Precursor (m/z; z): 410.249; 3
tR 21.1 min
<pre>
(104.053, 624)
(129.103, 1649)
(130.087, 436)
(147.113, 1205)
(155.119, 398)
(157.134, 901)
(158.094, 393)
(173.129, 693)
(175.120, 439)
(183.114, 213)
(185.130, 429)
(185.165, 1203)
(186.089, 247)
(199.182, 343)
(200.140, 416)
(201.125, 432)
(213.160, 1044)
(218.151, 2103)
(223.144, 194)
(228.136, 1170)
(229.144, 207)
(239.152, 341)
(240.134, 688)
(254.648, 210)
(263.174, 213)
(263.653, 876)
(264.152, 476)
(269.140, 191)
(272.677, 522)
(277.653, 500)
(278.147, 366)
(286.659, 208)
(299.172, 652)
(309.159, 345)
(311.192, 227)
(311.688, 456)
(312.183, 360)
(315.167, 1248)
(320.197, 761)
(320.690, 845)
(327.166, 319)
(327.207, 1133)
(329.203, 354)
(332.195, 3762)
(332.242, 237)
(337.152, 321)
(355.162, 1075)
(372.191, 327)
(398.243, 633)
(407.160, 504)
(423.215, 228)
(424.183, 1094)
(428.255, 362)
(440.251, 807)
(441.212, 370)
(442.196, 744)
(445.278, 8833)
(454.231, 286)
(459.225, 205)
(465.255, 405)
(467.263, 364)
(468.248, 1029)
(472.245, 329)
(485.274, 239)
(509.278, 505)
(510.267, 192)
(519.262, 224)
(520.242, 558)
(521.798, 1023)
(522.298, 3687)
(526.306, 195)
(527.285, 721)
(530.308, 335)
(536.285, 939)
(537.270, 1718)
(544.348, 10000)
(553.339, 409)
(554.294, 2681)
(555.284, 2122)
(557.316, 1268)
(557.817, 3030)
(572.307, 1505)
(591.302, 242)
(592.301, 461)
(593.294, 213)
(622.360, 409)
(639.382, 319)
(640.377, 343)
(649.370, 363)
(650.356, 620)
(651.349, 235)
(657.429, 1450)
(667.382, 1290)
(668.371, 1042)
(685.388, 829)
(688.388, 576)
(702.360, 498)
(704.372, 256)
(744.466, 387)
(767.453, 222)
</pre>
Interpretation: QKDLSIVLNAK
P(correct): 0.99
PTMs: none | Molecular formula: C54H97N15O17 | Calculated monoisotopic mass: 1227.7187 Da | Cleavages seen: 8 of 10 | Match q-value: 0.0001 | Order not shown by the fragments: Q1-D3
Peak labels: 147.113 (y1 +K), 218.151 (y2 +A), 332.195 (y3 +N), 445.278 (y4 +L), 223.144 (y4++), 544.348 (y5 +V), 272.677 (y5++), 657.429 (y6 +I), 744.466 (y7 +S), 372.191 (b3 +QKD), 485.274 (b4 +L), 572.307 (b5 +S), 286.659 (b5++), 685.388 (b6 +I), 129.103 (y1-H2O), 130.087 (y1-NH3), 200.140 (y2-H2O), 201.125 (y2-NH3), 315.167 (y3-NH3), 428.255 (y4-NH3), 239.152 (b2-H2O), 240.134 (b2-NH3), 355.162 (b3-NH3), 467.263 (b4-H2O), 468.248 (b4-NH3), 554.294 (b5-H2O), 555.284 (b5-NH3), 277.653 (b5-H2O++), 278.147 (b5-NH3++), 667.382 (b6-H2O), 668.371 (b6-NH3), 158.094 (internal-NA-CO), 185.165 (internal-IV-CO), 186.089 (internal-NA), 213.160 (internal-IV), 228.136 (internal-LN), 299.172 (internal-LNA), 398.243 (internal-VLNA)

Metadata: The material is from Desulfofundulus sp. TPOSR. Recorded for this sample: strain: TPOSR (DSM 110707); genome: GCF_011393055.1; material: cells; treatment: lactate (20 mM) as electron donor; time: mid-exponential phase. Digestion protease: trypsin. MS/MS on Orbitrap Exploris 480, fragmentation by HCD.